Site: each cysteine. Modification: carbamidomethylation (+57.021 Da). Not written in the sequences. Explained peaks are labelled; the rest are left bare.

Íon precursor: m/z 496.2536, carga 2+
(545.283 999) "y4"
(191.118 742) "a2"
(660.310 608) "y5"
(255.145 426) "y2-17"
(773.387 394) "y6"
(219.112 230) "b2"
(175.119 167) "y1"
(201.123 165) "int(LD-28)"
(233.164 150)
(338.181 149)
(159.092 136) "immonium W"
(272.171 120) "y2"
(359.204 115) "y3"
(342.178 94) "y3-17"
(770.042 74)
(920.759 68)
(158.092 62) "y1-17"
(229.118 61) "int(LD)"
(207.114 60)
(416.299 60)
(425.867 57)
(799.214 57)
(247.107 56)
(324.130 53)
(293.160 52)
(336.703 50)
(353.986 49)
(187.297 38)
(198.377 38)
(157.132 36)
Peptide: AFLDWSPR (99%)
Modifications: none
Chemical formula: C47H66N12O12
Precursor mass error: +0.3 ppm
Explained intensity: 81%
Bonds covered: 6 of 7
Measured neutral mass: 990.493 Da
Stretches of unproven order: A1-F2

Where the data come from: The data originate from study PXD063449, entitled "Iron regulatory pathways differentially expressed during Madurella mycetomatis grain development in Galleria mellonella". organism=Madurella mycetomatis. Experimental condition: strain: MM55; material: mycelia; treatment: iron limitation; time: 7 days; medium: iron-deplete yeast nitrogen base with glucose and glutamine, pH 6.5; extract: SDS lysate, FASP tryptic digest. Digestion protease: trypsin. Instrument and fragmentation method: Q Exactive, HCD.